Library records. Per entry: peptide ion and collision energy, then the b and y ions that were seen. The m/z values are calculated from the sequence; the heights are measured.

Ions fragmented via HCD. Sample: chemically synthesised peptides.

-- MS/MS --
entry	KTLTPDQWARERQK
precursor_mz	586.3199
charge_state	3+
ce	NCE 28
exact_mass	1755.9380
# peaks
147.1128 = 1 y1,
230.1499 = 4 b2,
343.2340 = 1 b3,
431.2725 = 2 y3,
444.2816 = 2 b4,
551.2993 = 22 y8(2+),
560.3151 = 1 y4,
608.8127 = 1 y9(2+),
656.3614 = 4 b6,
657.3391 = 32 y10(2+),
707.8629 = 24 y11(2+),
741.8942 = 3 b12(2+),
764.4050 = 60 y12(2+),
784.4199 = 1 b7,
805.9235 = 16 b13(2+),
814.9288 = 100 y13(2+)

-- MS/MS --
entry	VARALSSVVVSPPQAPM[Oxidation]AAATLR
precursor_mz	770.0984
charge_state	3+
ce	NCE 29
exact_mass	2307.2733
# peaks
175.1190 = 2 y1,
389.2507 = 1 y3,
392.7374 = 6 b8(2+),
423.7287 = 10 y8(2+),
442.2716 = 9 b9(2+),
459.2473 = 2 y9(2+),
460.2878 = 2 y4,
491.8058 = 2 b10(2+),
511.3351 = 1 b5,
535.3218 = 4 b11(2+),
571.8030 = 9 y11(2+),
583.8482 = 2 b12(2+),
602.3621 = 2 y6,
620.3293 = 100 y12(2+),
663.8453 = 7 y13(2+),
685.3992 = 4 b7,
713.3796 = 1 y14(2+),
731.9225 = 2 b15(2+),
749.3975 = 20 y7,
784.4676 = 23 b8,
846.4502 = 21 y8,
883.5359 = 23 b9,
917.4873 = 6 y9,
982.6044 = 20 b10,
1045.5459 = 2 y10,
1069.6365 = 50 b11,
1142.5986 = 18 y11,
1239.6514 = 19 y12,
1326.6835 = 7 y13,
1425.7518 = 1 y14,
1462.8376 = 3 b15

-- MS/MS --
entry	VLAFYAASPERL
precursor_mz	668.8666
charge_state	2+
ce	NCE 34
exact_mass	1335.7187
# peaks
132.1019 = 1 y1,
213.1598 = 100 b2,
284.1969 = 57 b3,
288.2030 = 11 y2,
417.2456 = 1 y3,
431.2653 = 3 b4,
453.7376 = 1 y8(2+),
514.2984 = 19 y4,
527.2719 = 1 y9(2+),
594.3286 = 1 b5,
601.3304 = 22 y5,
665.3657 = 1 b6,
672.3675 = 32 y6,
743.4046 = 46 y7,
906.4680 = 40 y8,
1053.5364 = 22 y9,
1124.5735 = 32 y10,
1237.6576 = 3 y11

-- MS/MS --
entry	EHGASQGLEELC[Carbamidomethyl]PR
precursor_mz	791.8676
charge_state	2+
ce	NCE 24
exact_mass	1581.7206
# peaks
175.1190 = 6 y1,
267.1088 = 74 b2,
272.1717 = 26 y2,
324.1302 = 9 b3,
395.1674 = 31 b4,
432.2024 = 27 y3,
482.1994 = 8 b5,
545.2864 = 13 y4,
610.2579 = 25 b6,
674.3290 = 28 y5,
727.3463 = 46 y13(2+),
780.3635 = 9 b8,
803.3716 = 25 y6,
916.4557 = 6 y7,
973.4772 = 49 y8,
1101.5358 = 29 y9,
1151.5327 = 7 b11,
1188.5677 = 55 y10,
1259.6049 = 11 y11,
1316.6263 = 100 y12

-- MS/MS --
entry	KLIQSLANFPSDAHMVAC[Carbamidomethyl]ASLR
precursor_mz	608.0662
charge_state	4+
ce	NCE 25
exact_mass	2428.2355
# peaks
175.1190 = 1 y1,
342.2262 = 2 b6(2+),
355.2704 = 2 b3,
375.2350 = 1 y3,
377.7447 = 3 b7(2+),
434.7662 = 4 b8(2+),
446.2722 = 2 y4,
472.2237 = 24 y13(3+),
483.3289 = 2 b4,
508.3004 = 7 b9(2+),
521.2465 = 4 y14(3+),
522.7575 = 1 y9(2+),
558.2761 = 3 y10(2+),
570.3610 = 7 b5,
606.3028 = 2 y5,
608.6539 = 38 b17(3+),
615.7896 = 2 y11(2+),
659.3055 = 11 y12(2+),
677.3399 = 4 y6,
707.8319 = 100 y13(2+),
754.4822 = 7 b7,
776.4083 = 4 y7,
781.3661 = 9 y14(2+),
838.3876 = 7 y15(2+),
868.5251 = 23 b8,
873.9061 = 4 y16(2+),
907.4488 = 3 y8,
1015.5935 = 4 b9

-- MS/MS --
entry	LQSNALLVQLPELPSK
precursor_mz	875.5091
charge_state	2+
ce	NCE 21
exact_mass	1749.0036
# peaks
147.1128 = 3 y1,
234.1448 = 2 y2,
242.1499 = 36 b2,
329.1819 = 8 b3,
331.1976 = 90 y3,
443.2249 = 6 b4,
444.2816 = 12 y4,
514.2620 = 26 b5,
573.3243 = 2 y5,
618.8817 = 1 y11(2+),
627.3461 = 30 b6,
654.4003 = 1 y12(2+),
670.3770 = 100 y6,
740.4301 = 26 b7,
754.9377 = 8 y14(2+),
783.4611 = 37 y7,
818.9670 = 5 y15(2+),
839.4985 = 29 b8,
911.5197 = 61 y8,
967.5571 = 17 b9,
1010.5881 = 59 y9,
1080.6411 = 34 b10,
1123.6721 = 48 y10,
1177.6940 = 1 b11,
1236.7562 = 23 y11,
1306.7366 = 4 b12,
1307.7933 = 8 y12,
1419.8206 = 22 b13,
1421.8362 = 5 y13,
1508.8683 = 23 y14,
1516.8734 = 1 b14,
1603.9054 = 1 b15